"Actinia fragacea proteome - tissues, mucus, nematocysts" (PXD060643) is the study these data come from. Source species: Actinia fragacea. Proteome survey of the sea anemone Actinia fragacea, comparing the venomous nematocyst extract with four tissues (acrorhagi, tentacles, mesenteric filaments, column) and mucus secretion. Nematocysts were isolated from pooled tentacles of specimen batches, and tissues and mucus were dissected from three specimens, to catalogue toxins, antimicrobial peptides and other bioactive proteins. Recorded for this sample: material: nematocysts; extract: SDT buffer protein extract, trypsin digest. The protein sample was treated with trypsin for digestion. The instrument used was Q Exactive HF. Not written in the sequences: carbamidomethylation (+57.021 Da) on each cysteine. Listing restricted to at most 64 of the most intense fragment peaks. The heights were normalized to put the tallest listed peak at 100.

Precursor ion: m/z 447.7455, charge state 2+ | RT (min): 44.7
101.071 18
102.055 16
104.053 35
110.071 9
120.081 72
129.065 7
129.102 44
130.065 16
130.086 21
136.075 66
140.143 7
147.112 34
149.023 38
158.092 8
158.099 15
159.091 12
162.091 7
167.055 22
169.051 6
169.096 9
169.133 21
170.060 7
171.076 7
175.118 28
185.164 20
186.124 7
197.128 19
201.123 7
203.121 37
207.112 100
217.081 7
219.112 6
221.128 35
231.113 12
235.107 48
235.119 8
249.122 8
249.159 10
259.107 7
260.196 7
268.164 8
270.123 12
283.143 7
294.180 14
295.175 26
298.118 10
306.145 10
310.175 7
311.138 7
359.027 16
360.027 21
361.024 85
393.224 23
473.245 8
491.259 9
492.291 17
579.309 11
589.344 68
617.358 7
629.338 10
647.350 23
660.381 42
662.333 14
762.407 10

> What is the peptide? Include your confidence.
1. SFAPVAFR	99%

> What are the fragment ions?
207.112 -> a2 | 120.081 -> imm(F) | 589.344 -> y5 | 235.107 -> b2 | 660.381 -> y6 | 175.118 -> y1 | 295.175 -> y5++ | 393.224 -> y3 | 492.291 -> y4 | 306.145 -> b3 | 268.164 -> APV internal | 158.092 -> y1-NH3